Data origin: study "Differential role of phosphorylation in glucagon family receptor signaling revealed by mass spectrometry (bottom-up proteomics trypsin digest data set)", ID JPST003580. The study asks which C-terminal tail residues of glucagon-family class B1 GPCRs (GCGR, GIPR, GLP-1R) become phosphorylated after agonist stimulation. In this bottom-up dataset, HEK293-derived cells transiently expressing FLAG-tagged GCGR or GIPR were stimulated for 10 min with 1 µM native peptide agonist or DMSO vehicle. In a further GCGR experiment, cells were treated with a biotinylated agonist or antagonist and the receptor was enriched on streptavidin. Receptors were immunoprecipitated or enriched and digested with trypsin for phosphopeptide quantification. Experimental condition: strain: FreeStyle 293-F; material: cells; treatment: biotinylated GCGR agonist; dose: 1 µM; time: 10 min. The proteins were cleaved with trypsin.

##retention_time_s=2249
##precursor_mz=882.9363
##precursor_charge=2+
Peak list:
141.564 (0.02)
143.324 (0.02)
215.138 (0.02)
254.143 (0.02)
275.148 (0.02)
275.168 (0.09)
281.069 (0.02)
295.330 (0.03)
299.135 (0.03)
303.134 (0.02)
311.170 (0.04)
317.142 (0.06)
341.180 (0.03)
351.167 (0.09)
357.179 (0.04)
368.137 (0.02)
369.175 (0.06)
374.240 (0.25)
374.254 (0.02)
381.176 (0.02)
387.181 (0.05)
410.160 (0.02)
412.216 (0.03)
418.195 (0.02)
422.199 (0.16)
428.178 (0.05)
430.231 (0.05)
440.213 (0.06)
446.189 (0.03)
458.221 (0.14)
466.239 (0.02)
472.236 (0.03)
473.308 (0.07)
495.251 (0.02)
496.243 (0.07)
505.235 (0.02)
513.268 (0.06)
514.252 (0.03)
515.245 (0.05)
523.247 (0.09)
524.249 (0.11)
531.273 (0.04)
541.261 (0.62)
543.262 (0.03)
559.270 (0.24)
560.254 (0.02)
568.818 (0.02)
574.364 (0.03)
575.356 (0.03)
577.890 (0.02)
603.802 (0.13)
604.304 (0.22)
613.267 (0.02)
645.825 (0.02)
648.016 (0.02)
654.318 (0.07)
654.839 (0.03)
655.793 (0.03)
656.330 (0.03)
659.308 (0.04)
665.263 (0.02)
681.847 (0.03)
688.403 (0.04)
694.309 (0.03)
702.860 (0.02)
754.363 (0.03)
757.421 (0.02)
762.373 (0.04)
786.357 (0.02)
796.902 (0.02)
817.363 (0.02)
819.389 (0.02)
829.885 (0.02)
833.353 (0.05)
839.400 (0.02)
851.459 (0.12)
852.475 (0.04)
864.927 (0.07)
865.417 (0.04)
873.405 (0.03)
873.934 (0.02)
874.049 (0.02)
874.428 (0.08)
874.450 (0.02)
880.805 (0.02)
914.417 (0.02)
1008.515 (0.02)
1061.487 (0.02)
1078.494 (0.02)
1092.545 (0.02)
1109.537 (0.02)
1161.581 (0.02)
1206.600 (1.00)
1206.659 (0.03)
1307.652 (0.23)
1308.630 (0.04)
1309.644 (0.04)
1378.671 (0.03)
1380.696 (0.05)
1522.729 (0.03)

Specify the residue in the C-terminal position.
The residue is lysine (K).

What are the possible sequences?
* ELGSATPEEYNTVVQK: confident, 99%

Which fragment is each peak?
a(2)+: 215.138
y(2)+: 275.168
int. GSAT: 317.142
int. SATP: 357.179
b(4)-H2O+: 369.175
y(3)+: 374.240
b(4)+: 387.181
a(5)+: 430.231
b(5)-H2O+: 440.213
b(5)+: 458.221
y(4)+: 473.308
a(6)+: 531.273
b(6)-H2O+: 541.261
b(6)+: 559.270
y(5)+: 574.364
y(10)++: 603.802
y(11)-NH3++: 645.825
y(11)++: 654.318
b(7)+: 656.330
y(6)+: 688.403
y(7)+: 851.459
prec-H2O++: 873.934
prec-NH3++: 874.428
b(9)+: 914.417
y(9)+: 1109.537
y(10)+: 1206.600
y(11)+: 1307.652
y(12)+: 1378.671
y(14)+: 1522.729

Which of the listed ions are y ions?
y2, y3, y4, y5, y6, y7, y9, y10, y11, y12 and y14.

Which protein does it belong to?
Serine/threonine-protein kinase ATR (ATR, Q13535), residues 17 to 32.

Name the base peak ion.
The ion at m/z 1206.600 is y(10)+, corresponding to the last 10 residues (PEEYNTVVQK), charge 1+.